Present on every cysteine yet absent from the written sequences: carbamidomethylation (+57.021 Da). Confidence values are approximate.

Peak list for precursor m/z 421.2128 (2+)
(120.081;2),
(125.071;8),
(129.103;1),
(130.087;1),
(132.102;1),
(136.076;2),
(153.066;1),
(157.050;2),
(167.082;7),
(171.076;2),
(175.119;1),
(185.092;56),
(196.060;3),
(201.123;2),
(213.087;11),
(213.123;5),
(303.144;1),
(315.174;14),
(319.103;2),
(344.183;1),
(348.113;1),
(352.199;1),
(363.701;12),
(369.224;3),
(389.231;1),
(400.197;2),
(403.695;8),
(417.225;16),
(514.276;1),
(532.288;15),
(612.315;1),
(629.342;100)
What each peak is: {"129.103": "y1-H2O", "130.087": "y1-NH3", "185.092": "a2", "213.087": "b2", "315.174": "y5(2+)", "363.701": "y6(2+)", "514.276": "y4-H2O", "532.288": "y4", "612.315": "y5-NH3", "629.342": "y5"}
Candidate peptides:
- DPPKPCK: 85%
Mods: only the fixed ones | Elemental formula: C36H60N10O11S | Monoisotopic mass: 840.4164 Da | Bonds covered: 3 of 6 | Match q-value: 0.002 | Protein: DNA, SC003 (AO090003000150, Q2UM41) | Residues: 117-123

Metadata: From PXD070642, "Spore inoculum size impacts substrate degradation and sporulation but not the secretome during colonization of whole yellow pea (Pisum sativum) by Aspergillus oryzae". The study covers Lathyrus oleraceus and Aspergillus oryzae RIB40. Conditions of this sample: material: aqueous extract of colonized pea; time: 7 days; medium: whole yellow pea (solid-state fermentation). Protease used: trypsin. Instrument of acquisition: Orbitrap Exploris 480.